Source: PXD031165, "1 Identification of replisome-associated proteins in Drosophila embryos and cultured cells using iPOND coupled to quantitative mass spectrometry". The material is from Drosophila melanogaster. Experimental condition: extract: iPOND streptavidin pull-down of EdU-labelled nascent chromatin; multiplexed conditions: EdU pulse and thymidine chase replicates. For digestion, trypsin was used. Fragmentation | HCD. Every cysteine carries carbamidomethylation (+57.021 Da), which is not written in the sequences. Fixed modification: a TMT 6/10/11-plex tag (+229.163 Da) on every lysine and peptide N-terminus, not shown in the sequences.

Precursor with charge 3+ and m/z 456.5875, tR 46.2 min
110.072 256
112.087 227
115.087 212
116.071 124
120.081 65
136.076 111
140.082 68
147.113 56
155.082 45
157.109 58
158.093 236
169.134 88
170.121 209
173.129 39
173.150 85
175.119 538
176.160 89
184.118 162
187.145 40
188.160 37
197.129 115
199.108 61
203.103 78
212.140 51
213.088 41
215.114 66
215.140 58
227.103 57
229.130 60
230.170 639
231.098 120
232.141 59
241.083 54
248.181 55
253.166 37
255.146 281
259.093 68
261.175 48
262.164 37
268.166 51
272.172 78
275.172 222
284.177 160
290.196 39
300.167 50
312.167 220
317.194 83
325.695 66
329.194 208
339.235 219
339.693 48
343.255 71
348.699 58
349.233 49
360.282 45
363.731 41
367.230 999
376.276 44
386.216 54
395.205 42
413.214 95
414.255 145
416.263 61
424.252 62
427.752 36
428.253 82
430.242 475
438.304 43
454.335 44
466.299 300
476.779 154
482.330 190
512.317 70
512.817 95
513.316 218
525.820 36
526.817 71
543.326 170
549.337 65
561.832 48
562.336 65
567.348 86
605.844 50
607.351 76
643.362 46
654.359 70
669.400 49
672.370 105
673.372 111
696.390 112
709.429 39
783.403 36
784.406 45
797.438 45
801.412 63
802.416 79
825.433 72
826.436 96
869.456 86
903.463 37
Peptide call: HVTEEITGPR (prob. 99%)
Modifications: only the fixed ones; Chemical formula: C56[13C]4H99N16[15N]O19; Calculated mass: 1366.7408 Da; Mass error: -0.1 ppm; Matched intensity: 60%; Cleavages seen: 9 of 9; From protein: GH24245p (Dmel\CG4610, Q9W245); Taxon: Drosophila melanogaster; Residues whose order the peaks leave open: none
Fragment annotation: imm H 110.072 | imm R-NH3 112.087 | int GP 155.082 | y1-H2O 157.109 | y1-NH3 158.093 | y1 175.119 | b1^2+ 184.118 | int IT-CO 187.145 | int IT-H2O 197.129 | int TE-CO 203.103 | int TE-H2O 213.088 | int IT 215.140 | whole tag 230.170 | int TE 231.098 | int EE-H2O 241.083 | y2-NH3 255.146 | int EE 259.093 | y2 272.172 | b3-H2O^2+ 275.172 | b3^2+ 284.177 | y3-NH3 312.167 | y3 329.194 | a1 339.235 | b4-H2O^2+ 339.693 | b4^2+ 348.699 | b1 367.230 | y4 430.242 | a2 438.304 | b2 466.299 | y5 543.326 | b3-H2O 549.337 | b3 567.348 | y6-H2O 654.359 | y6 672.370 | b4 696.390 | y7-H2O 783.403 | a5 797.438 | y7 801.412 | b5 825.433